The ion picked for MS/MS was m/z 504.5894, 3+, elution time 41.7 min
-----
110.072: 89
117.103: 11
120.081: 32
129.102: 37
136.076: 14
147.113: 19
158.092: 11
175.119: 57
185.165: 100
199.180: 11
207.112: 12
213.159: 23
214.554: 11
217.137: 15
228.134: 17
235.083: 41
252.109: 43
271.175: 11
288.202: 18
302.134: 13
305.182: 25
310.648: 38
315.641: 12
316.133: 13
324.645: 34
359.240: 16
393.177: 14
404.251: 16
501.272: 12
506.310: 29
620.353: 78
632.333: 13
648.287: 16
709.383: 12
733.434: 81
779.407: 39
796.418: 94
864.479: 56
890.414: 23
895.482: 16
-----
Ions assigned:
175.12 → y1 +R
288.20 → y2 +L
359.24 → y3 +A
506.31 → y4 +F
620.35 → y5 +N
733.43 → y6 +L
864.48 → y7 +M
501.27 → y8^2 +H
252.11 → b2 +NH
648.29 → b6
324.65 → b6^2
158.09 → y1-17
271.18 → y2-17
235.08 → b2-17
315.64 → b6-18^2
316.13 → b6-17^2
228.13 → int LN
110.07 → imm(H)
120.08 → imm(F)
First choice: NHTGTHMLNFALR (0.99)
Formula: C65H102N22O18S
Theoretical neutral mass: 1510.7463 Da
From protein: Alanine--tRNA ligase (DPMN_169393, A0A9D4DV47)
Residues: 441-453
Species: Dreissena polymorpha
Measured neutral mass: 1510.746 Da
Order taken from the database: N1-H2, T3-T5

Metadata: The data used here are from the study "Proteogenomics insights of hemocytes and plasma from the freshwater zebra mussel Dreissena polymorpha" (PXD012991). Taxonomy: Dreissena polymorpha. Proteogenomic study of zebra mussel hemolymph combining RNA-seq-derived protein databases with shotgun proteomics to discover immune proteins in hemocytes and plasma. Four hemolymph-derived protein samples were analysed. Protease used: trypsin. Acquisition instrument: Q Exactive.